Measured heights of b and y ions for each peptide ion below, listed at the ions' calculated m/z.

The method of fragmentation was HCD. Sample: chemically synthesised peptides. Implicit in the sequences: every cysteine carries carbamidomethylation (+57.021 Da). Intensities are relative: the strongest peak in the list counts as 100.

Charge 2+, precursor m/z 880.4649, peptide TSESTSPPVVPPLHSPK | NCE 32
147.113	1	y1
189.087	7	b2
244.166	10	y2
318.130	5	b3
331.198	7	y3
405.162	8	b4
468.257	5	y4
506.209	1	b5
535.821	8	y10^2
581.341	2	y5
584.348	67	y11^2
593.241	2	b6
627.864	2	y12^2
678.393	6	y6
775.446	100	y7
874.515	13	y8
886.415	3	b9
973.583	3	y9
985.484	3	b10
1070.636	21	y10
1167.688	61	y11
1254.720	11	y12
1355.768	3	y13
1442.800	2	y14

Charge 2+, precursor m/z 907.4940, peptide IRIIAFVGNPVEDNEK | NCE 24
147.113	45	y1
270.192	14	b2
276.155	22	y2
390.198	62	y3
496.361	17	b4
505.225	61	y4
567.398	21	b5
634.268	38	y5
714.466	18	b6
813.535	47	b7
830.389	67	y7
834.441	33	b15^2
870.556	15	b8
944.432	19	y8
984.599	100	b9
1001.453	46	y9
1100.522	22	y10
1180.720	38	b11
1247.590	17	y11
1309.763	54	b12
1318.627	13	y12
1424.790	57	b13
1538.833	13	b14
1667.875	19	b15

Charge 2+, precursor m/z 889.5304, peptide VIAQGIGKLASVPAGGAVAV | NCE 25
189.123	5	y2
213.160	8	b2
284.197	3	b3
288.192	6	y3
412.255	6	b4
469.277	7	b5
473.272	4	y6
569.353	2	b12^2
582.361	16	b6
617.880	2	b13^2
639.382	4	b7
641.362	100	y8
653.398	3	b14^2
681.909	3	b15^2
710.420	15	b16^2
740.430	7	y9
745.938	30	b17^2
767.477	3	b8
795.472	9	b18^2
827.462	4	y10
830.991	3	b19^2
880.561	7	b9
898.499	1	y11
951.599	13	b10
1038.631	8	b11
1137.699	61	b12
1139.678	1	y13
1196.700	7	y14
1305.789	4	b14
1362.810	1	b15
1366.805	3	y16
1490.869	5	b17

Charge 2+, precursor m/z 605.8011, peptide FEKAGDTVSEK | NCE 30
147.113	25	y1
363.187	29	y3
405.213	10	b3
462.256	6	y4
476.250	5	b4
563.304	23	y5
648.299	9	b6
678.330	5	y6
735.352	27	y7
749.346	9	b7
806.389	47	y8
848.415	12	b8
935.447	100	b9
1064.490	17	b10

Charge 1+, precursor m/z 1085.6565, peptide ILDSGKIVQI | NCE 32
227.175	8	b2
342.202	14	b3
429.234	12	b4
486.256	16	b5
614.351	66	b6
657.429	5	y6
727.435	100	b7
744.461	9	y7
826.503	56	b8
859.488	3	y8
954.562	20	b9
972.572	8	y9

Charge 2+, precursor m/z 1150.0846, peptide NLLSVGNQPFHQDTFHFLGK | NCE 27
228.134	33	b2
341.218	33	b3
464.287	48	y4
601.346	33	y5
826.442	43	b8
849.462	33	y7
886.929	57	y15^2
918.445	52	b16^2
936.463	29	y16^2
979.979	50	y17^2
991.979	83	b17^2
1036.521	43	y18^2
1048.521	76	b18^2
1077.032	38	b19^2
1092.547	29	y9
1229.606	26	y10
1450.707	21	b13
1473.727	100	y12
1772.850	50	y15